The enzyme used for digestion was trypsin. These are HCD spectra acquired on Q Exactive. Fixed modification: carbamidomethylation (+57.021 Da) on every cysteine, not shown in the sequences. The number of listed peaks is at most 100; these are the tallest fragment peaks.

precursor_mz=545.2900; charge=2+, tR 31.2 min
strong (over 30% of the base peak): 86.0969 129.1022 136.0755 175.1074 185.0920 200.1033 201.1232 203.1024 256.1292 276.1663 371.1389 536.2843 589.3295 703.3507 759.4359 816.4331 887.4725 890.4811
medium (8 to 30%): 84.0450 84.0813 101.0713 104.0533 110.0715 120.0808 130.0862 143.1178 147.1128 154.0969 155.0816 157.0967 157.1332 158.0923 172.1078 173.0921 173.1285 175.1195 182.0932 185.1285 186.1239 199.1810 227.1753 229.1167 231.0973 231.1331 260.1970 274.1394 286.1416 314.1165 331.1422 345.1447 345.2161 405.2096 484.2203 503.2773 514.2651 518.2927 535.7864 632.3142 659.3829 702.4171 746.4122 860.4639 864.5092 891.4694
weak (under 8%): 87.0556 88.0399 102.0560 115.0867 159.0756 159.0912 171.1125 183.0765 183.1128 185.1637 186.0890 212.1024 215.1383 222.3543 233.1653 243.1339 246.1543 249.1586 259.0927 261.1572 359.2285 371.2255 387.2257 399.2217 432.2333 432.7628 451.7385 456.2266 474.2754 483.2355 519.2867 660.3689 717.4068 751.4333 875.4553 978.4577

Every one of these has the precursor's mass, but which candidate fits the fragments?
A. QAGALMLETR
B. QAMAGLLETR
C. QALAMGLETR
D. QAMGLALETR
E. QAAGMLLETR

QAMGLALETR, labeled D. b and y ions matched in the spectrum: 6 for A, 8 for B, 6 for C, 10 for D and 6 for E.

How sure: secure
Matched peaks:
* 536.28 = precursor-H2O++
* 86.10 = Imm-L/I
* 589.33 = y5
* 759.44 = y7
* 890.48 = y8
* 276.17 = y2
* 200.10 = b2
* 371.14 = b4-NH3
* 182.09 = b2-H2O
* 172.11 = a2
* 518.29 = y4
* 104.05 = Imm-M
* 175.12 = y1
* 314.12 = b3-NH3
* 84.05 = Imm-E-H2O
* 405.21 = y3
* 702.42 = y6
* 101.07 = a1
* 331.14 = b3
* 484.22 = b5-NH3
* 158.09 = y1-NH3
* 183.08 = b2-NH3
* 102.06 = Imm-E
* 483.24 = b5-H2O